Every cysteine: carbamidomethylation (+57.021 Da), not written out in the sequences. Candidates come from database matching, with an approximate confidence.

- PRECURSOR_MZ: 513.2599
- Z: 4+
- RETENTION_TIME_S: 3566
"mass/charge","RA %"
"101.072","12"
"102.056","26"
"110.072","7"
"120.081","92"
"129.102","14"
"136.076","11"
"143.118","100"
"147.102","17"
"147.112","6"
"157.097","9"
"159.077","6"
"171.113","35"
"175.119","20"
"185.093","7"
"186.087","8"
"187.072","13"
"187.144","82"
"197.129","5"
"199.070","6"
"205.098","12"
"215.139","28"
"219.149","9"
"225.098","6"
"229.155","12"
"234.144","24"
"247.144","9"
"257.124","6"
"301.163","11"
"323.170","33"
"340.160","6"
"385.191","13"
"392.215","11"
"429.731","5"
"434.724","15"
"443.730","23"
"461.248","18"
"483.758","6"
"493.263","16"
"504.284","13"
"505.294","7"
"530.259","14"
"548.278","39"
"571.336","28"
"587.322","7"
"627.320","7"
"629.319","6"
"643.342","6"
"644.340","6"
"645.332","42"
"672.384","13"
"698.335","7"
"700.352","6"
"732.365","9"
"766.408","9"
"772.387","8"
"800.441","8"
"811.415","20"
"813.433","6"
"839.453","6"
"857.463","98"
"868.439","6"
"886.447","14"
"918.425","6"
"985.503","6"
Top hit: SHHGPIASVVFGESPSGQTR
Match probability: 0.99
PTMs: none
Error: +3.7 ppm
Matched intensity: 36%
Precursor neutral mass: 2049.010 Da
Peak annotations: Q immonium (101.072); E immonium (102.056); H immonium (110.072); F immonium (120.081); y1 (175.119); b2 (225.098); y6^2 (323.170); b8-H2O^2 (385.191); b9-H2O^2 (434.724); b9^2 (443.730); y4 (461.248); b10^2 (493.263); y5 (548.278); y6-H2O (627.320); b6 (629.319); y6 (645.332); b7 (700.352); y7 (732.365); b9-H2O (868.439); b9 (886.447); y9 (918.425)

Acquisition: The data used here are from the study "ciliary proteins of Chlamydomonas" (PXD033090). Derived from Chlamydomonas reinhardtii. Sample conditions: strain: 21gr (CC-1690, mt+); genotype: wild type; material: cilia. Protein digestion was performed with trypsin. Data were collected with HCD fragmentation on Q Exactive HF.